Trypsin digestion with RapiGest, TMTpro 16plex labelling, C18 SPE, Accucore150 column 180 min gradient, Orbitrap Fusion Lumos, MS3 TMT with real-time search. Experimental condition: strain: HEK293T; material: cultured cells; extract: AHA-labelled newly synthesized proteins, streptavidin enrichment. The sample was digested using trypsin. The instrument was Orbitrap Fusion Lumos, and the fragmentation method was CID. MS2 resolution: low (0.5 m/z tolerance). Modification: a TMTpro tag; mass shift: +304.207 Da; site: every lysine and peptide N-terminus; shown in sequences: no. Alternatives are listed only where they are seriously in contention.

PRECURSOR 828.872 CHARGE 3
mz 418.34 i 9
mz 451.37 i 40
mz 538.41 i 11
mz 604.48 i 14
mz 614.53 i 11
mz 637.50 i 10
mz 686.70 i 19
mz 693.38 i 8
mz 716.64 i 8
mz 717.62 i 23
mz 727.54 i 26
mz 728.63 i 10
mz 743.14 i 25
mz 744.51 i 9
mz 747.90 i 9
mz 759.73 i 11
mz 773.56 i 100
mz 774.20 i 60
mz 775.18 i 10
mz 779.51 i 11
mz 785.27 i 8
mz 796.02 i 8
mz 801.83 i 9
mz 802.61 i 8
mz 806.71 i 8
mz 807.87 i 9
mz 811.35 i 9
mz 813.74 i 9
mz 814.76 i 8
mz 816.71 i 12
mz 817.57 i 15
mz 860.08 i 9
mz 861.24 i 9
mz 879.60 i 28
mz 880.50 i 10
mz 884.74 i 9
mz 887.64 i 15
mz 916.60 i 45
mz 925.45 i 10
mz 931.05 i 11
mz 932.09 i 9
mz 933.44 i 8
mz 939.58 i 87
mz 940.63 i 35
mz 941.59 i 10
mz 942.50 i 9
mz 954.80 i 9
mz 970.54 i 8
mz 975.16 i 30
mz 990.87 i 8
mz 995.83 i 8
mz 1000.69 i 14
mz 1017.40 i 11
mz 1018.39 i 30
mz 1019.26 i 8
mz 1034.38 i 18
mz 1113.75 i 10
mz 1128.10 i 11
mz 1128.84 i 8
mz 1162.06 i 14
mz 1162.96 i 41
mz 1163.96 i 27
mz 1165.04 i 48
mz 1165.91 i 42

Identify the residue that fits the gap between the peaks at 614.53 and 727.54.
Gap: 113.01 | Match: leucine or isoleucine (L/I) | Residue mass: 113.08

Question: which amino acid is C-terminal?
That is lysine (K).

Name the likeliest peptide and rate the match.
  LSVILGLLKPDLYK [very strong, 99%]

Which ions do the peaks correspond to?
773.56: b9++ | 939.58: y5 | 451.37: y1 | 940.63: y5 iso1 | 879.60: b11++ | 727.54: y3 | 743.14: y7++ | 717.62: b4 | 686.70: y6++ | 1034.38: y13++ | 887.64: b6 | 604.48: b3 | 1000.69: b7 | 614.53: y2 | 1113.75: b8 | 728.63: y3 iso1 | 884.74: y10++ | 418.34: b1 | 990.87: y12++